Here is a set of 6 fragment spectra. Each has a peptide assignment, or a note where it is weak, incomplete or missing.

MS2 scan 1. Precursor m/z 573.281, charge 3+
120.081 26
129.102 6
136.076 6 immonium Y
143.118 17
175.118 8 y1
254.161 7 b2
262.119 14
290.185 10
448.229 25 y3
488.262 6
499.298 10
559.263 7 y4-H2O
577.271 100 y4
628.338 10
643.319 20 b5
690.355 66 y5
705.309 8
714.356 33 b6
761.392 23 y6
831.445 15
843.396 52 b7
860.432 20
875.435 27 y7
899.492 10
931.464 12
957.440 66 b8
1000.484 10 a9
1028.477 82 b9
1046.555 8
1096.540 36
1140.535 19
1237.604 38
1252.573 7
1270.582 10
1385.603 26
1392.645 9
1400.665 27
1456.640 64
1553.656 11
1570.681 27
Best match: PRPYEAENAIESWR 99%

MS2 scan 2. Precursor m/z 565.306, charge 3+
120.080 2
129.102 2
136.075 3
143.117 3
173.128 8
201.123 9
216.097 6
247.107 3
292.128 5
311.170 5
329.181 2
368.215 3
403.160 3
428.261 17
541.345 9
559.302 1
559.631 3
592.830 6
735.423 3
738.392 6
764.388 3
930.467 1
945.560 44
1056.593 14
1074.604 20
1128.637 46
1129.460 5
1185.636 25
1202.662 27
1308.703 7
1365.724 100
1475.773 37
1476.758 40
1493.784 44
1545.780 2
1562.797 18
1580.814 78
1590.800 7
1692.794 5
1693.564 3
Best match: unassigned

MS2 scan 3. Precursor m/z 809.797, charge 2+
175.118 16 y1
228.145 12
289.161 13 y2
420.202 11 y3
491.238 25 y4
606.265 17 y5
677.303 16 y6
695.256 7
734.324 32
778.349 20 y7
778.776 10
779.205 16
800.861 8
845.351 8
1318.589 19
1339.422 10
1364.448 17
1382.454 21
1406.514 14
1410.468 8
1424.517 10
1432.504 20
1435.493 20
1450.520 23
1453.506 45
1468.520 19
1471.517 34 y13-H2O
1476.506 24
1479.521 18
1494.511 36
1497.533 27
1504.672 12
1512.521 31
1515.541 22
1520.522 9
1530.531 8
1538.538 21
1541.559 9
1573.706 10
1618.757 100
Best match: ELEDATETADAMNR, carrying an iron(III) ion in place of three protons (+52.911 Da) at an undetermined site 90%

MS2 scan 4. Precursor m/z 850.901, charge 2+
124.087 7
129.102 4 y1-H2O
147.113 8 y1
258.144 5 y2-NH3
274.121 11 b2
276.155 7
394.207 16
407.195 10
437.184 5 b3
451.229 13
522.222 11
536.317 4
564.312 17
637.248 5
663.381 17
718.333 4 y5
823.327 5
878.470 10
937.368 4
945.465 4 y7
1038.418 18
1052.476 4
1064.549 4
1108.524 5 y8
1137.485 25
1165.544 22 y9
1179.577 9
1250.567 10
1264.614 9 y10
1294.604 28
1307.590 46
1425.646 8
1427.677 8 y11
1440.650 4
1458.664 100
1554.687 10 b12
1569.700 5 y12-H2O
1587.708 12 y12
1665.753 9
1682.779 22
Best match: LC[+57.0215]YVGYNIEQE[+57.0215]QK 35%; alternatively LC[+57.0215]YVGYNIE[+57.0215]QEQK 35%; alternatively another sequence or form 30%

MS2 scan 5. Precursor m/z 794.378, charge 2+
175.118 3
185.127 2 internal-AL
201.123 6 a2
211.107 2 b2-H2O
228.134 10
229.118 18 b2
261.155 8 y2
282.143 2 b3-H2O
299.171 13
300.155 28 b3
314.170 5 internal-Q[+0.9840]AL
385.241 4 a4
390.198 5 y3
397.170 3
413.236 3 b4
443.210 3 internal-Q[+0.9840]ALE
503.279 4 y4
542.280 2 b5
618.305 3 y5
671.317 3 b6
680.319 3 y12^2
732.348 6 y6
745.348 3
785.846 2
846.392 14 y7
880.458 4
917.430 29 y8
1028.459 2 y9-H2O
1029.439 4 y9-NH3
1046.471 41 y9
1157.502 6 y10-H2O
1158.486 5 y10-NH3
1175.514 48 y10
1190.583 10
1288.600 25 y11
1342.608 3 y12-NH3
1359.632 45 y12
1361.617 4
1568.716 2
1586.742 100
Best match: VQ[+0.9840]ALEEANNDLENK 95%

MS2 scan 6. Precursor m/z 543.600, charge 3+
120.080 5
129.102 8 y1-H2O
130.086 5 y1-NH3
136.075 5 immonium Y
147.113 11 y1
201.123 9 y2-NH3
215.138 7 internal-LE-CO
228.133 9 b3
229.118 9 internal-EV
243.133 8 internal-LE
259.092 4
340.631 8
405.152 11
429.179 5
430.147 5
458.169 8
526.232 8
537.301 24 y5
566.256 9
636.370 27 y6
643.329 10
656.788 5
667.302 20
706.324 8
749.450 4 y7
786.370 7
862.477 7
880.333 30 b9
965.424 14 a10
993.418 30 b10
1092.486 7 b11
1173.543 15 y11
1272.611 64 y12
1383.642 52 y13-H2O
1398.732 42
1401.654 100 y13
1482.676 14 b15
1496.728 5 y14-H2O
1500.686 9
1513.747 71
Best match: GGLEVADEALVGYVAK plus a calcium ion in place of two protons (+37.947 Da), site not determined 90%

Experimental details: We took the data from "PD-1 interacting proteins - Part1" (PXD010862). In terms of species, the sample is from Mus musculus. The study identifies proteins interacting with the coinhibitory receptor PD-1 in primary mouse CD4+ effector T cells by affinity purification of endogenously Twin-Strep-tagged PD-1 followed by mass spectrometry. Cells from PD-1-OST knock-in mice and from wild-type control mice were left unstimulated or treated with pervanadate for 2, 5 or 15 min, in three independent biological replicates. Short-term expanded CD4+ T cells were lysed in n-dodecyl-β-maltoside buffer. Affinity purification was on Strep-Tactin beads with D-biotin elution, then tryptic digestion. Analysis was on an Orbitrap Fusion Lumos using DDA HCD for the spectral library and SWATH-MS for quantification. Cleaved with trypsin. The mass spectrometer was Orbitrap Fusion Lumos. The peak lists were processed by MaxQuant, which moves fragments of known charge to their 1+ m/z.